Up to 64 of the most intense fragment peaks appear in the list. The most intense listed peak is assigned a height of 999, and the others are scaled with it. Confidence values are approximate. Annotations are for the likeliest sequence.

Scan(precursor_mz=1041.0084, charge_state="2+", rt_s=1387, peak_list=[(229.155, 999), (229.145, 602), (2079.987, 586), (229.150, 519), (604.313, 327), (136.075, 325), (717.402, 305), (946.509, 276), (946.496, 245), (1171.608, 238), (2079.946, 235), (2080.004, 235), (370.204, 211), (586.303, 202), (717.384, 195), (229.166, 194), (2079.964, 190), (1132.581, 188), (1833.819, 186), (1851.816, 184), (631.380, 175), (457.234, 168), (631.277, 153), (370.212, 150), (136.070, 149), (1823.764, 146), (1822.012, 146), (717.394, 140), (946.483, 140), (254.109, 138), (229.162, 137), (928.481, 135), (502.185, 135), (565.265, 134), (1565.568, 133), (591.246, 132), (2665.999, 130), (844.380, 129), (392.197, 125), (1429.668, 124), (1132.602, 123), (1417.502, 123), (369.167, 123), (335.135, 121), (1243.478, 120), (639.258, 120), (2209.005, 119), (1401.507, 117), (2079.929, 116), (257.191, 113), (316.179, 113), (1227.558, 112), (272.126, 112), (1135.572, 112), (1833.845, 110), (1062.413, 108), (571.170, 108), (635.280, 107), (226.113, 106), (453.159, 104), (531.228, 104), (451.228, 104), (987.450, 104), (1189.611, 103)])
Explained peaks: 229.155 is y2 +PL, 316.179 is y3 +S, 272.126 is b3 +SPS, 457.234 is b5 +GK, 604.313 is b6 +F, 717.394 is b7 +I, 946.496 is b9 +TQ, 1132.581 is b10 +W, 1189.611 is b11 +G, 254.109 is b3-H2O, 586.303 is b6-H2O, 928.481 is b9-H2O, 1171.608 is b11-H2O, 1429.668 is b13-H2O, 370.212 is int PSGK
First choice: SPSGKFITQWGEESSGSSPL (90%)
Modified residues: none; Elemental formula: C91H137N23O33; Precursor mass error: +13.1 ppm; Explained intensity: 28%; Cleavages seen: 9 of 19; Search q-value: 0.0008; Species: Homo sapiens; Neutral mass: 2080.002 Da

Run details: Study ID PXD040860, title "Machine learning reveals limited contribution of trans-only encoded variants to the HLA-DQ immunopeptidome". The sample originates from Homo sapiens. The sample: run type: fraction series; strain: IHW09061; material: HLA-homozygous B lymphoblastoid cells; medium: RPMI with 15% fetal bovine serum and sodium pyruvate; extract: HLA-DQ-bound peptides (SPVL3 antibody affinity eluate); fraction: RP-HPLC fraction 22. No enzymatic digestion preceded the measurement of these peptides. The measurements were made on TripleTOF 5600.